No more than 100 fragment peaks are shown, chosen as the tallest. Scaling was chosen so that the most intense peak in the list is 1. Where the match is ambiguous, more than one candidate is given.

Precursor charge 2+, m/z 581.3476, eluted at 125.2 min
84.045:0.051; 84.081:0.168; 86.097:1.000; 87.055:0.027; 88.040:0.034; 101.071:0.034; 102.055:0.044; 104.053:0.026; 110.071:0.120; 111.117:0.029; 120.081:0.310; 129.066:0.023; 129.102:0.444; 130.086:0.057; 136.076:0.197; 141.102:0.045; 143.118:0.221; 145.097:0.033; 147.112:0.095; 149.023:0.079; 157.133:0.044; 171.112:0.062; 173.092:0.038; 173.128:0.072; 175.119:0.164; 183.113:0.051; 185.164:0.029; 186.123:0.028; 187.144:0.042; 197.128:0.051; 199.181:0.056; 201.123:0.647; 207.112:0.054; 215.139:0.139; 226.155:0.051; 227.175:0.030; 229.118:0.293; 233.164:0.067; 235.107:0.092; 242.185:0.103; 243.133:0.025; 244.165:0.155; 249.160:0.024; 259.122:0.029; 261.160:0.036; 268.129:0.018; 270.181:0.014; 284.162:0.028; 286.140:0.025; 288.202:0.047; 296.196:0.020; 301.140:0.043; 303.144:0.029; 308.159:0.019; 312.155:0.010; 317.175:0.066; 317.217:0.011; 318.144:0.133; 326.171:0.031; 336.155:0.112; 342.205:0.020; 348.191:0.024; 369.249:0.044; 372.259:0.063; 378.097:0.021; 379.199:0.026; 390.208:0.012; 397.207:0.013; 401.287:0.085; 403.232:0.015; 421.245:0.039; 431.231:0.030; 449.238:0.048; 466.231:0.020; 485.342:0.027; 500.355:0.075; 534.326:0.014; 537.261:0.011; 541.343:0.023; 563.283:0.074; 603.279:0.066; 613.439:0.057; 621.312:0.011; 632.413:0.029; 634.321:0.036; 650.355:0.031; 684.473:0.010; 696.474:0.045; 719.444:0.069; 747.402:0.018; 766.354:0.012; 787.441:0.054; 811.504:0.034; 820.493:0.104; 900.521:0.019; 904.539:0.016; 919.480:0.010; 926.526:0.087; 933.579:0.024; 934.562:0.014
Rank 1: DLLTSFLKPK
Est. probability: 0.99
Modifications: none | Elemental formula: C55H92N12O15 | Theoretical neutral mass: 1160.6805 Da | Precursor mass error: +0.1 ppm | Bonds covered: 8 of 9 | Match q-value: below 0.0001 | Order not shown by the fragments: D1-L2
Assigned peaks: 86.10: imm. L/I; 201.12: a2; 129.10: y1-H2O; 120.08: imm. F; 229.12: b2; 84.08: imm. K-NH3; 244.17: y2; 318.14: internal-TSF-H2O; 336.16: internal-TSF; 820.49: y7; 147.11: y1; 719.44: y6; 372.26: y3; 130.09: y1-NH3; 226.16: y2-H2O; 449.24: internal-LTSF; 88.04: a1; 632.41: y5; 485.34: y4; 933.58: y8; 348.19: internal-SFL; 342.21: b3; 900.52: b8-H2O

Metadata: The specimen is from Schistosoma mansoni. The peptides come from proteins digested with trypsin.